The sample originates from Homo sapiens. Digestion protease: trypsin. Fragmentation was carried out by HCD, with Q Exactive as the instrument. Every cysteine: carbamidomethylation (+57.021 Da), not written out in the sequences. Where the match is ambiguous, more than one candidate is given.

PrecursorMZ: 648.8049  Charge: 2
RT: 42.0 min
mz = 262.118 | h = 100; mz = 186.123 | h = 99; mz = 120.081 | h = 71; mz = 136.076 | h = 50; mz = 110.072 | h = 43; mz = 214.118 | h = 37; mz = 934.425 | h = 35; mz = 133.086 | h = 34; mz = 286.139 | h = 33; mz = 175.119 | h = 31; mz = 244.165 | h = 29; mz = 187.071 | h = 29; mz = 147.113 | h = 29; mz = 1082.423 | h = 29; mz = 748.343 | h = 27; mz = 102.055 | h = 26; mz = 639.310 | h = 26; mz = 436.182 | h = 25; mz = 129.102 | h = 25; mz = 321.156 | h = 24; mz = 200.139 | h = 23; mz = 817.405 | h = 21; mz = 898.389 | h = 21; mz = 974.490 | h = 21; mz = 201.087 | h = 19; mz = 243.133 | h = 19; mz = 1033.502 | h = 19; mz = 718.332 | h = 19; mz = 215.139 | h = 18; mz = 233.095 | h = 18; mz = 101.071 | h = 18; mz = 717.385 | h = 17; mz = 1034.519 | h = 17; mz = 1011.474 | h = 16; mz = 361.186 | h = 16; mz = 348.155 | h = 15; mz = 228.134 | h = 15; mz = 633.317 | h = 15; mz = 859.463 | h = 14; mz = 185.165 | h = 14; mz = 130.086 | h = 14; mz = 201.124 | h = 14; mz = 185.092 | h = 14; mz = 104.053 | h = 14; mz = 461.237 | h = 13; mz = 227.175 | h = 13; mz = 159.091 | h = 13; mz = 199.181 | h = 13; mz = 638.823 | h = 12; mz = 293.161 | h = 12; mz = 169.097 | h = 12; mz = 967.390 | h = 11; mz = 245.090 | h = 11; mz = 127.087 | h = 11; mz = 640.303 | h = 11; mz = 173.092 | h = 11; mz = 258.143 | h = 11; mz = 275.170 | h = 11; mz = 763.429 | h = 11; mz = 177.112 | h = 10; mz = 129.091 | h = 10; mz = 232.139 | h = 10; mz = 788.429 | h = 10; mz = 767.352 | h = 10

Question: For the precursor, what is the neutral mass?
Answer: Result 1295.595 Da; calc: (m/z − 1.00728) × 2.

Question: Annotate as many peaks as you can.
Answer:
| m/z | ion |
|---|---|
| 101.07 | Imm-Q |
| 104.05 | Imm-M |
| 120.08 | Imm-F |
| 129.10 | y(1)-H2O |
| 130.09 | y(1)-NH3 |
| 147.11 | y(1) |
| 187.07 | b(2) |
| 258.14 | a(3) |
| 286.14 | b(3) |
| 767.35 | y(6) |
| 898.39 | y(7) |
| 1011.47 | y(8) |

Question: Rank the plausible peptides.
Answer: DAVLMQFCANK - near certain

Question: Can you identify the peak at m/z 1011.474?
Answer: At m/z 1011.474: y(8), corresponding to the last 8 residues (LMQFCANK), charge 1+.

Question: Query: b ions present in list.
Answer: b2 and b3.

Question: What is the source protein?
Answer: Copine-8 (CPNE8, Q86YQ8), residues 158 to 168.